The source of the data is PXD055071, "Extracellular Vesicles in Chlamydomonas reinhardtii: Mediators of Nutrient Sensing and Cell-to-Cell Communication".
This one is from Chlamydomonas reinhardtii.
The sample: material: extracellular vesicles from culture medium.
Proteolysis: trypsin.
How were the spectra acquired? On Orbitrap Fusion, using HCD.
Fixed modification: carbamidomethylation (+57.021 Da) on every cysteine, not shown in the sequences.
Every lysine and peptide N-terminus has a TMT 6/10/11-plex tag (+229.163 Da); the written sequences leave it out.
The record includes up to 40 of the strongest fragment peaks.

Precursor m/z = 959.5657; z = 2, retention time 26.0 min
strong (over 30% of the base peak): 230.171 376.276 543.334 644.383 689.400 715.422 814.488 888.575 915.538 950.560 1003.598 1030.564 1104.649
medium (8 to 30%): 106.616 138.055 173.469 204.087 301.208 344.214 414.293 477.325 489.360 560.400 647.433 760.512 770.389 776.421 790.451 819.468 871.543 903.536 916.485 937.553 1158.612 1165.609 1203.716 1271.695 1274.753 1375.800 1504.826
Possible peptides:
#1 ALETAVTN(deam)QLSAIK [0.99]
Elemental formula: C79[13C]8H150N18[15N]2O27 | Precursor mass error: -1.0 ppm | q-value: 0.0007 | Observed mass: 1917.117 Da | Residues whose order the peaks leave open: none
Fragment ions: 230.171 cleaved tag, 301.208 b1, 376.276 y1, 414.293 b2, 489.360 y2, 543.334 b3, 560.400 y3, 644.383 b4, 647.433 y4, 715.422 b5, 760.512 y5, 814.488 b6, 871.543 y6-17, 888.575 y6, 915.538 b7, 950.560 p-18(2+), 1003.598 y7, 1030.564 b8, 1104.649 y8, 1158.612 b9, 1203.716 y9, 1271.695 b10, 1274.753 y10, 1375.800 y11